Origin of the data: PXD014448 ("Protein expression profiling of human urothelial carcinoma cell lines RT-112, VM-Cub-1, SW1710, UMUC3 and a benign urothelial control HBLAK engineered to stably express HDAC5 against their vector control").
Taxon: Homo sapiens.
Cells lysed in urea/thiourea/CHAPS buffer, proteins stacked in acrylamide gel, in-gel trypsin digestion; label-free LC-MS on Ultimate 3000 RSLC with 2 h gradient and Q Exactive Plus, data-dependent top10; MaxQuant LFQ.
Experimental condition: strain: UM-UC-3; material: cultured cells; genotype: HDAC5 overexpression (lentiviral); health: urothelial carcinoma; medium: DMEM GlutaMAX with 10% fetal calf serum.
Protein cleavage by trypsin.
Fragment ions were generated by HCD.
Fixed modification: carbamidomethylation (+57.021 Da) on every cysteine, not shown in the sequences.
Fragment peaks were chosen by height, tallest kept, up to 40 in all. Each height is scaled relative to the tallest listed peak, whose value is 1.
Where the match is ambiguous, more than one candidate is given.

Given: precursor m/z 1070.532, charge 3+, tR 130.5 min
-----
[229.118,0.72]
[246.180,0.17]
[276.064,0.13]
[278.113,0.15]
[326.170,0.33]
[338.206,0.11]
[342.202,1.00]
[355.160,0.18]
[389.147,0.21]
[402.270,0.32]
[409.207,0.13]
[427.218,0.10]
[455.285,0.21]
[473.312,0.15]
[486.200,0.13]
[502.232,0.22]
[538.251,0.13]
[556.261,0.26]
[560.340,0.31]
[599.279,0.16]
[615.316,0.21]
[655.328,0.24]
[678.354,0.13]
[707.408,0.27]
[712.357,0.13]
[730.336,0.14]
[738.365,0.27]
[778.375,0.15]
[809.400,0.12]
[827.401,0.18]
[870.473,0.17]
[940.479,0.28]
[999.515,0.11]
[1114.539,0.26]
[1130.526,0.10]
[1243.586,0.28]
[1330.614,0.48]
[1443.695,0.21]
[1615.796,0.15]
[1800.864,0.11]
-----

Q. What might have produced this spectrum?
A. DILLCDPIPLDTEVTALSEDEYFSAGVVK
Certainty: 99%

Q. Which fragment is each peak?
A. 342.202 = b3, 229.118 = b2, 1330.614 = y12, 326.170 = internal DPI, 402.270 = y4, 560.340 = y6, 940.479 = b8, 1243.586 = y11, 707.408 = y7, 556.261 = internal PLDTE, 1114.539 = y10, 655.328 = internal PLDTEV, 502.232 = internal LLCD, 455.285 = b4, 615.316 = b5, 389.147 = internal LCD, 1443.695 = y13, 827.401 = b7, 246.180 = y2, 870.473 = y8, 473.312 = y5, 1615.796 = y15, 730.336 = b6, 486.200 = internal LCDP, 276.064 = internal CD, 999.515 = y9, 427.218 = internal PLDT

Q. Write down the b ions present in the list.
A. b2, b3, b4, b5, b6, b7 and b8.

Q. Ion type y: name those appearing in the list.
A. y2, y4, y5, y6, y7, y8, y9, y10, y11, y12, y13 and y15.

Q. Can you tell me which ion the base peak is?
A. The peak at m/z 342.202 is the ion b3, which here means the first 3 residues (DIL), charge 1+.